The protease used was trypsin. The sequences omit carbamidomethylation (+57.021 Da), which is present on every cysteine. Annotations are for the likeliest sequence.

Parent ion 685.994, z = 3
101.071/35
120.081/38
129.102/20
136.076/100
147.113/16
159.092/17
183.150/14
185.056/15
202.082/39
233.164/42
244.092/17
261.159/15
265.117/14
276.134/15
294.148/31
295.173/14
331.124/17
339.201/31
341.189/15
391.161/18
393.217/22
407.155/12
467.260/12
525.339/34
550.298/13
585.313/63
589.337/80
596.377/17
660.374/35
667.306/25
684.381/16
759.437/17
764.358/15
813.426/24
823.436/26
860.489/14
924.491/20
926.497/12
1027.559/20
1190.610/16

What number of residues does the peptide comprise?
The peptide has 18 residues.

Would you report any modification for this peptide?
None to report.

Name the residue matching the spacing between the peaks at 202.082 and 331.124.
It works out to 129.042, which fits glutamate (E) (residue mass 129.043).

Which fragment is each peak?
m/z 147.113: y1 +K
m/z 341.189: y3 +HG
m/z 585.313: y5 +PF
m/z 684.381: y6 +V
m/z 813.426: y7 +E
m/z 926.497: y8 +I
m/z 1027.559: y9 +T
m/z 1190.610: y10 +Y
m/z 202.082: b2 +SN
m/z 331.124: b3 +E
m/z 129.102: y1-H2O
m/z 185.056: b2-NH3
m/z 407.155: int. NEY
m/z 120.081: imm. F
m/z 136.076: imm. Y

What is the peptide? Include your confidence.
SNEYGDTVYTIEVPFHGK
P(correct): 99%

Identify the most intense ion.
m/z 136.076 represents imm. Y, namely the immonium ion of tyrosine.

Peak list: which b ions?
b2 and b3.

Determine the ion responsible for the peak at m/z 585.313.
That's y5 at m/z 585.313, in other words the last 5 residues (PFHGK), charge 1+.

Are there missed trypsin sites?
Zero missed sites.